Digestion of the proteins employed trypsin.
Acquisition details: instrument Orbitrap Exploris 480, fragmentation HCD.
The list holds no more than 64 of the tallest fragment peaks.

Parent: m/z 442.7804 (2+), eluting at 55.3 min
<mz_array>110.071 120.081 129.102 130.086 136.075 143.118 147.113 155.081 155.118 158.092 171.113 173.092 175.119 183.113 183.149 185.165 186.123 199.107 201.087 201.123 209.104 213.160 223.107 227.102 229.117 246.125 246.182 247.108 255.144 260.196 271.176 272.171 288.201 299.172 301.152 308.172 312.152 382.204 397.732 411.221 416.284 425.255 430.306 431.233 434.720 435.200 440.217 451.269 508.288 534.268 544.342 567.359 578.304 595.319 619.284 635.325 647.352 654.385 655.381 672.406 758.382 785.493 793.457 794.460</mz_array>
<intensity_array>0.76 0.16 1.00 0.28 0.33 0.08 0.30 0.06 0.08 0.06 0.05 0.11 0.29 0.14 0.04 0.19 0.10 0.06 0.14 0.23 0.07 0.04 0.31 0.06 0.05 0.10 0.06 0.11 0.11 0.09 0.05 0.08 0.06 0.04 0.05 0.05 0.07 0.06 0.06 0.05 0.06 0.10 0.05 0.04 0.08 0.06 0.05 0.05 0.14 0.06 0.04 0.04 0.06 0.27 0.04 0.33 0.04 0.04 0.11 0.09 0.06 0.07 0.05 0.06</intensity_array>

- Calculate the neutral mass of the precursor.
  883.546 Da; that is (m/z − 1.00728) times 2.

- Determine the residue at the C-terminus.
  K (lysine).

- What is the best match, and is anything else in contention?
  VLQQGIVK
How sure: 99%

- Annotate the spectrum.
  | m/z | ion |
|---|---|
| 129.102 | y1-H2O |
| 130.086 | y1-NH3 |
| 147.113 | y1 |
| 185.165 | a2 |
| 213.160 | b2 |
| 246.182 | y2 |
| 416.284 | y4 |
| 451.269 | b4-H2O |
| 508.288 | b5-H2O |
| 544.342 | y5 |
| 655.381 | y6-NH3 |
| 672.406 | y6 |
| 785.493 | y7 |

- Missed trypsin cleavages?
  No missed sites.

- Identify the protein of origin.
  Actin-like protein 6A (Actl6a, Q9Z2N8), residues 187 to 194 (not unique: other genes encoding it, 1).